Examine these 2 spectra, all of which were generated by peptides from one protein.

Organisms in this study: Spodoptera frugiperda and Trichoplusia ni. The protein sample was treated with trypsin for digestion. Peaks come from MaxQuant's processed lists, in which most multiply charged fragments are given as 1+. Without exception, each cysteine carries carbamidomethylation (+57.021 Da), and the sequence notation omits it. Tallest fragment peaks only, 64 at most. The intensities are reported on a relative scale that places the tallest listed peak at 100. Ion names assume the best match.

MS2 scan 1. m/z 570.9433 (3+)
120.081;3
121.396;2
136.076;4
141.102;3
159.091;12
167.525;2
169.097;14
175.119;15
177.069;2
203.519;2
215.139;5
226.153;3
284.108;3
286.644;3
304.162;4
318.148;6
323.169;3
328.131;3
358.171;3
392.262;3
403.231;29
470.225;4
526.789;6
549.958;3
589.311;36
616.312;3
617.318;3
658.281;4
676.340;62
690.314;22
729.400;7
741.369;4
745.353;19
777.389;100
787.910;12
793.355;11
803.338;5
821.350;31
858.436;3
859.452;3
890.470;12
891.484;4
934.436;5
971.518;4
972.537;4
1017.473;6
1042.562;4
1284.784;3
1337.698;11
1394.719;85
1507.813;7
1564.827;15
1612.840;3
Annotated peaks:
m/z 777.39: y6+
m/z 676.34: y5+
m/z 589.31: y4+
m/z 821.35: b8+
m/z 403.23: y3+
m/z 690.31: b7+
m/z 175.12: y1+
m/z 169.10: internal PA
m/z 159.09: immonium W
m/z 890.47: y7+
m/z 793.36: a8+
m/z 1017.47: b10-H2O+
m/z 215.14: internal IT
m/z 803.34: b8-H2O+
m/z 934.44: b9+
m/z 470.23: internal PATAE
m/z 304.16: y2+
m/z 136.08: immonium Y
m/z 286.64: y4-NH3++
m/z 141.10: internal PA-CO
Ranking: {"YPATAEGMITSWVER": "firm, 99%"}

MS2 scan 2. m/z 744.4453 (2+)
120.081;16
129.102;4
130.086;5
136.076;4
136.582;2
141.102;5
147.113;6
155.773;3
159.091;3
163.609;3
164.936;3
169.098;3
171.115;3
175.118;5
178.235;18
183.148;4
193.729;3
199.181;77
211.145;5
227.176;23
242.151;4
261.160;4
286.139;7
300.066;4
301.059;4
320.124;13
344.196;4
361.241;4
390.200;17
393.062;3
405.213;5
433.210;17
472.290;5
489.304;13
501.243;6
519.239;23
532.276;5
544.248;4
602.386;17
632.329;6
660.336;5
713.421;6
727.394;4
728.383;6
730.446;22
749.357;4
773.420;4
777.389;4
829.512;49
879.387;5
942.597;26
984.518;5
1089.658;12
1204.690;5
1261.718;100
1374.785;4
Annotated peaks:
m/z 1261.72: y11+
m/z 199.18: a2+
m/z 829.51: y7+
m/z 942.60: y8+
m/z 227.18: b2+
m/z 730.45: y6+
m/z 433.21: internal IGDF
m/z 602.39: y5+
m/z 120.08: immonium F
m/z 320.12: internal GDF
m/z 489.30: y4+
m/z 1089.66: y9+
m/z 286.14: internal IGD
m/z 147.11: y1+
m/z 713.42: y6-NH3+
m/z 130.09: y1-NH3+
m/z 1204.69: y10+
m/z 1374.79: y12+
m/z 242.15: internal QL
m/z 361.24: y3+
m/z 129.10: y1-H2O+
m/z 261.16: internal FL
Ranking: {"IIGDFLVQLQTIK": "firm, 99%"}

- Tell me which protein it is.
  Dipeptidyl peptidase 3 (LOC113495042, A0A7E5VMK3, Trichoplusia ni).

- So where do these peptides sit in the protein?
  IIGDFLVQLQTIK (655-667), YPATAEGMITSWVER (727-741).

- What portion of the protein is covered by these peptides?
  Residue count: 28 covered of 771 total (4%).